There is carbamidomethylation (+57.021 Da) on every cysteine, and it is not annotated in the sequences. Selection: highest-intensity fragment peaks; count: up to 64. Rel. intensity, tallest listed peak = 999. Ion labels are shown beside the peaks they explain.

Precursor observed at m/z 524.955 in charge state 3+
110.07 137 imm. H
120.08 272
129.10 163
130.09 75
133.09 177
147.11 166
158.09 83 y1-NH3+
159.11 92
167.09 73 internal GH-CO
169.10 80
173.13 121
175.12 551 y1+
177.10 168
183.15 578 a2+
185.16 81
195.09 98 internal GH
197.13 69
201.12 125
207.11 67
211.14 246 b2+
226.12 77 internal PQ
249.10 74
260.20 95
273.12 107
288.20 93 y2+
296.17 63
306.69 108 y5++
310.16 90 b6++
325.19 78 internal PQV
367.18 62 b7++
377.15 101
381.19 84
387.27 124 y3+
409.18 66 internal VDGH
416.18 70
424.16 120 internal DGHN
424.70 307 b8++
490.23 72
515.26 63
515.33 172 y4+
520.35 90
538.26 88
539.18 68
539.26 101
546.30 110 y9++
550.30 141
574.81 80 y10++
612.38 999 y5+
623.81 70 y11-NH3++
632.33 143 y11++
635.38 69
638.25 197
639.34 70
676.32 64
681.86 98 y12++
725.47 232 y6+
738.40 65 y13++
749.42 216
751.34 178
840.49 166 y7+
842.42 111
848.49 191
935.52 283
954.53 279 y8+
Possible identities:
  PLVDGHNDLPQVLR (0.99)
Mods: none; Chemical formula: C69H113N21O21; Explained intensity: 56%; Cleavages seen: 13 of 13; Protein: Dipeptidase 3 (DPEP3, Q9H4B8); Position in protein: 92-105; Protein's organism: Homo sapiens; Measured neutral mass: 1571.843 Da; Residues the ladder does not order: none

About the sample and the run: Source organism: Homo sapiens. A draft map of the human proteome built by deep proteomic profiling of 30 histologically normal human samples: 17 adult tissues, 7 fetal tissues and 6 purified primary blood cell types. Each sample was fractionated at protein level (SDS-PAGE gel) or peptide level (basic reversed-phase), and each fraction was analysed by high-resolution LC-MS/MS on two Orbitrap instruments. Sample details: clinical group: histologically normal; time: adult; material: ovary; extract: SDS-PAGE gel protein fractionation; method: gel fractionation, LTQ Orbitrap Elite; fraction: 11. The peptide ions were fragmented by HCD.